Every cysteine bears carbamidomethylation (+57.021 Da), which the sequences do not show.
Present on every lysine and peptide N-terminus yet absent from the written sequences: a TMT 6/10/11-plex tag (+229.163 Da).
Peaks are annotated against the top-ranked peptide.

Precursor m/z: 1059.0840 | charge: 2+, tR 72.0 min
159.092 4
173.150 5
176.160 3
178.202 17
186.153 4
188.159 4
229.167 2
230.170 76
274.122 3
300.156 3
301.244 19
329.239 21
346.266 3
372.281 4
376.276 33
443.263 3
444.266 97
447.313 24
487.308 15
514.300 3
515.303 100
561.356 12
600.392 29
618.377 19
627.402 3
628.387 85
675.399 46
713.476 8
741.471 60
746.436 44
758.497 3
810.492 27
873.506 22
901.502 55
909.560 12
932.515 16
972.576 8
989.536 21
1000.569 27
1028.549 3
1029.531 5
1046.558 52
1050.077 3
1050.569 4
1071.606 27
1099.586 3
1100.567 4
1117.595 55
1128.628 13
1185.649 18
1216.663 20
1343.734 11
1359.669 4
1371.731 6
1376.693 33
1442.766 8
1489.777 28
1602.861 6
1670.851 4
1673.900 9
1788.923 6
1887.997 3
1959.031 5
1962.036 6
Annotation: 376.276: y1 +K, 447.313: y2 +A, 561.356: y3 +N, 618.377: y4 +G, 675.399: y5 +G, 746.436: y6 +A, 932.515: y7 +W, 989.536: y8 +G, 1046.558: y9 +G, 1117.595: y10 +A, 1216.663: y11 +V, 1376.693: y12 +C, 1489.777: y13 +L, 1602.861: y14 +I, 1673.900: y15 +A, 1788.923: y16 +D, 329.239: b1 +V, 444.266: b2 +D, 515.303: b3 +A, 628.387: b4 +I, 741.471: b5 +L, 901.502: b6 +C, 1000.569: b7 +V, 1071.606: b8 +A, 1128.628: b9 +G, 1185.649: b10 +G, 1371.731: b11 +W, 1442.766: b12 +A, 1670.851: b15 +GGN, 1029.531: y9-NH3, 1100.567: y10-NH3, 1359.669: y12-NH3, 301.244: a1, 487.308: a3, 600.392: a4, 713.476: a5, 873.506: a6, 972.576: a7, 1343.734: a11, 1050.077: precursor-H2O++, 1050.569: precursor-NH3++, 274.122: int LC, 300.156: int DAI, 159.092: immonium W, 230.170: whole tag
What it could be:
* VDAILCVAGGWAGGNAK [99%]
Elemental formula: C88[13C]8H155N23[15N]2O26S; Theoretical neutral mass: 2116.1505 Da; Precursor mass error: +1.4 ppm; Intensity explained: 91%; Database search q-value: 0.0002; Protein match: Dihydropteridine reductase (Qdpr, Q8BVI4); Residues: 77-93; Order taken from the database: none

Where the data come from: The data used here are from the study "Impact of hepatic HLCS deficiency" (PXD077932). The sample is from Mus musculus. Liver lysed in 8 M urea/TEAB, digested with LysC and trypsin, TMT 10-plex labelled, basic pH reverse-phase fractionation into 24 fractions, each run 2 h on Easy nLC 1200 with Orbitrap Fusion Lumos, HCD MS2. Experimental condition: run type: fraction series; material: liver; genotype: Hlcs floxed; time: 24 h fasted; tmt mix: eGFP-injected control and iCre-injected Hlcs liver knockout; fraction: 24. The proteins were cleaved with trypsin. Fragmentation by HCD; spectra measured on Orbitrap Fusion Lumos.